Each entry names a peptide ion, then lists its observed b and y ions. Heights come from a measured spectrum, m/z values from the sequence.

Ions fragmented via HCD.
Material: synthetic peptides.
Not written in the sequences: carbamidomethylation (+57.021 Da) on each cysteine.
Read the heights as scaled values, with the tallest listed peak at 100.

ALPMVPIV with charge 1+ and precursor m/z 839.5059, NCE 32
185.13 6 b2
231.17 8 y2
282.18 46 b3
328.22 100 y3
413.22 45 b4
427.29 14 y4
512.29 30 b5
609.34 4 b6
655.38 12 y6

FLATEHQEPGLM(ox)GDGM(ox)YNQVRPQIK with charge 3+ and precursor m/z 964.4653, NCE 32
147.11 22 y1
260.20 14 y2
261.16 51 b2
332.20 12 b3
485.31 49 y4
491.79 12 y8(2+)
555.76 8 b10(2+)
562.29 5 b5
573.32 15 y9(2+)
612.31 5 b11(2+)
641.41 53 y5
646.84 5 y10(2+)
675.35 32 y11(2+)
685.82 5 b12(2+)
699.35 27 b6
740.48 29 y6
761.38 12 y13(2+)
800.36 7 b15(2+)
827.40 37 b7
834.90 8 y14(2+)
868.54 31 y7
956.45 100 b8
968.47 53 y17(2+)
982.58 41 y8
1033.00 10 y18(2+)
1097.03 5 y19(2+)
1110.52 25 b10
1145.64 36 y9
1165.55 15 y20(2+)
1223.61 25 b11
1280.60 5 y22(2+)
1292.68 5 y10
1316.12 5 y23(2+)
1316.60 7 b23(2+)
1349.70 14 y11
1370.64 8 b12
1521.75 7 y13
1542.69 7 b14

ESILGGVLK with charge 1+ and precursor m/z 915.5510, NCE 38
147.11 85 y1
217.08 79 b2
260.20 100 y2
330.17 63 b3
359.27 19 y3
416.29 39 y4
473.31 81 y5
586.39 42 y6

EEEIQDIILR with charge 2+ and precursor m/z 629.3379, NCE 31
175.12 19 y1
259.09 19 b2
288.20 19 y2
388.14 16 b3
401.29 27 y3
514.37 26 y4
629.40 70 y5
757.46 100 y6
870.54 31 y7

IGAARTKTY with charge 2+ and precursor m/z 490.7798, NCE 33
171.11 13 b2
182.08 15 y1
242.15 3 b3
283.13 17 y2
313.19 1 b4
349.72 3 b7(2+)
400.24 32 b8(2+)
405.73 6 y7(2+)
411.22 1 y3
434.24 26 y8(2+)
469.29 3 b5
512.27 1 y4
570.34 2 b6
668.37 5 y5
698.43 32 b7
739.41 9 y6
799.48 4 b8
810.45 20 y7
867.47 100 y8

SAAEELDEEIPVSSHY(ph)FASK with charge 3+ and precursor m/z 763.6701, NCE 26
147.11 6 y1
159.08 49 b2
230.11 34 b3
305.18 7 y3
359.16 20 b4
488.20 12 b5
601.28 9 b6
601.77 92 y10(2+)
658.31 21 y11(2+)
722.83 32 y12(2+)
787.35 35 y13(2+)
844.86 100 y14(2+)
845.35 46 b8
901.41 95 y15(2+)
965.93 77 y16(2+)
1006.40 12 y8
1030.45 67 y17(2+)
1065.97 83 y18(2+)
1202.52 95 y10

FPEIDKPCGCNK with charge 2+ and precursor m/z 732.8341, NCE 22
147.11 5 y1
245.13 18 b2
261.16 9 y2
374.17 25 b3
487.26 18 b4
546.25 8 y9(2+)
602.28 47 b5
610.77 42 y10(2+)
638.24 4 y5
659.30 100 y11(2+)
730.38 39 b6
735.29 66 y6
863.39 38 y7
978.41 36 y8
1091.50 17 y9
1204.51 6 b10
1220.54 19 y10
1318.56 5 b11

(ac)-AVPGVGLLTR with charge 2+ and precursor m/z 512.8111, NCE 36
175.12 6 y1
213.12 5 b2
276.17 5 y2
367.20 1 b4
389.25 10 y3
406.75 100 y8(2+)
456.29 1 y9(2+)
502.33 6 y4
559.36 55 y5
658.42 23 y6
715.45 60 y7
812.50 69 y8

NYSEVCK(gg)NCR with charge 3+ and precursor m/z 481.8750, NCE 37
175.12 25 y1
278.11 11 b2
335.15 42 y2
346.17 6 y4(2+)
426.18 23 y5(2+)
449.19 100 y3
475.72 7 y6(2+)
691.33 59 y4
851.36 93 y5
950.43 39 y6
1079.47 7 y7

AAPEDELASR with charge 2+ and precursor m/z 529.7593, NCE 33
143.08 6 b2
175.12 7 y1
240.13 1 b3
262.15 3 y2
333.19 8 y3
446.27 9 y4
458.72 100 y8(2+)
494.24 3 y9(2+)
575.31 12 y5
690.34 41 y6
819.38 32 y7
916.44 18 y8